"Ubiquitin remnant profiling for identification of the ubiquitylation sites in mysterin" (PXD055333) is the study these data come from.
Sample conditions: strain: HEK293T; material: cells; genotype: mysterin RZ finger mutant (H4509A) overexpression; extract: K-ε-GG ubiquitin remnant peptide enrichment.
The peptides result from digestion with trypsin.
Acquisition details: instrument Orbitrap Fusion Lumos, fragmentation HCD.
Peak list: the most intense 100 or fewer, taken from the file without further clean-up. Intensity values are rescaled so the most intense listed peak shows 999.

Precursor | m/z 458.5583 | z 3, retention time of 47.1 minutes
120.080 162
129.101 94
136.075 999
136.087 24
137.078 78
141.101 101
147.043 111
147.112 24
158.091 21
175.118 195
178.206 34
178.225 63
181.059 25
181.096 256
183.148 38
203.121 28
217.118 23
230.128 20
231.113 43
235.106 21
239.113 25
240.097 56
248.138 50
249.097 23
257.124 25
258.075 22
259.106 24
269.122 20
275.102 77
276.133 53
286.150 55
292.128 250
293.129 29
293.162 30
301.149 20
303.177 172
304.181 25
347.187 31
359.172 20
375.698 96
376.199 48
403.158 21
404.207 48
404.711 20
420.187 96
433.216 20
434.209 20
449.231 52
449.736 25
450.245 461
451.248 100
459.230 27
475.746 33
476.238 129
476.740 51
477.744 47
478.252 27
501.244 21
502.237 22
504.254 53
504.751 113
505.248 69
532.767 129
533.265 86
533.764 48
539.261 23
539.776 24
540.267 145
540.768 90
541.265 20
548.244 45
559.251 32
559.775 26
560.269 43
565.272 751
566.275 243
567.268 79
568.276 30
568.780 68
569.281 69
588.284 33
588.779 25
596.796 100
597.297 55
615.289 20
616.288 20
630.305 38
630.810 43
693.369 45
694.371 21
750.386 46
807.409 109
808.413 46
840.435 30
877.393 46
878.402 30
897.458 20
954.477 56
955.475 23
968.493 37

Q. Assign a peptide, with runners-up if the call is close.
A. YQQFK(gg)DFQR [99%]

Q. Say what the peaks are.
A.
| m/z | ion |
|---|---|
| 136.08 | immonium Y |
| 565.27 | y4+ |
| 450.25 | y3+ |
| 292.13 | b2+ |
| 566.28 | y4+ 13C |
| 175.12 | y1+ |
| 303.18 | y2+ |
| 120.08 | immonium F |
| 532.77 | y7-H2O++ |
| 807.41 | y5+ |
| 596.80 | y8-H2O++ |
| 451.25 | y3+ 13C |
| 420.19 | b3+ |
| 533.27 | y7-H2O++ 13C |
| 137.08 | immonium Y 13C |
| 275.10 | b2-NH3+ |
| 954.48 | y6+ |
| 286.15 | y2-NH3+ |
| 597.30 | y8-H2O++ 13C |
| 276.13 | int(QF) |
| 248.14 | int(QF-CO) |
| 533.76 | y7-H2O++ 13C2 |
| 404.21 | y5++ |
| 808.41 | y5+ 13C |
| 548.24 | y4-NH3+ |
| 293.13 | b2+ 13C |
| 257.12 | int(QQ) |
| 304.18 | y2+ 13C |
| 955.48 | y6+ 13C |
| 158.09 | y1-NH3+ |
| 403.16 | b3-NH3+ |
| 433.22 | y3-NH3+ |
| 404.71 | y5++ 13C |

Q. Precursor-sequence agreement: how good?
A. The expected m/z is 458.5581, making the error +0.5 ppm.

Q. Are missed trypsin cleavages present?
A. No missed cleavages.